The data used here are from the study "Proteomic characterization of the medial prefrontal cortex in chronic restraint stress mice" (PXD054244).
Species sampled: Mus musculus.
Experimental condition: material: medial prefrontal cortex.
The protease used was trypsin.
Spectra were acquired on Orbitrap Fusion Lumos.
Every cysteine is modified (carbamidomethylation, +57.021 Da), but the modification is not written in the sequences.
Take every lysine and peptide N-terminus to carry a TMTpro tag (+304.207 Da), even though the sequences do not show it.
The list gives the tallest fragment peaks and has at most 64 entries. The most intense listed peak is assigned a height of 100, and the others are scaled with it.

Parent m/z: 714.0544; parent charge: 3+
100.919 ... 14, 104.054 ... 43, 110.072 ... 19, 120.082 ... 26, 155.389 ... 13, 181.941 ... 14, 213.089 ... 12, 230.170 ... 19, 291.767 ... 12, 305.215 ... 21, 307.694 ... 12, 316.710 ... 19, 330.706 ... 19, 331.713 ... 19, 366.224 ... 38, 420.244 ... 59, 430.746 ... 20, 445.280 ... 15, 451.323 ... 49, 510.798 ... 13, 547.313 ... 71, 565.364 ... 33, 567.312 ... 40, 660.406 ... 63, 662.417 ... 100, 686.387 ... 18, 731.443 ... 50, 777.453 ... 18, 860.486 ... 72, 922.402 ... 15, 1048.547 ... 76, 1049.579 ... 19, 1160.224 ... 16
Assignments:
y1: 451.323
y2: 565.364
y3: 662.417
y3 2+: 331.713
y4: 777.453
b2: 547.313
b3: 660.406
b4: 731.443
b5: 860.486
b7: 1048.547
internal DP: 213.089
imm. M: 104.054
intact tag: 305.215
Proposed peptide: QNLAEMGLAMDPNK
Match confidence: near certain
Modified residues: only the fixed ones
Formula: C79[13C]14H156N20[15N]4O28S2
Theoretical neutral mass: 2139.1313 Da
Mass error: +4.7 ppm
Share of listed intensity explained: 60%
Source protein: Nucleolar protein 16 (Nop16, Q9CPT5)
Protein positions: 51-64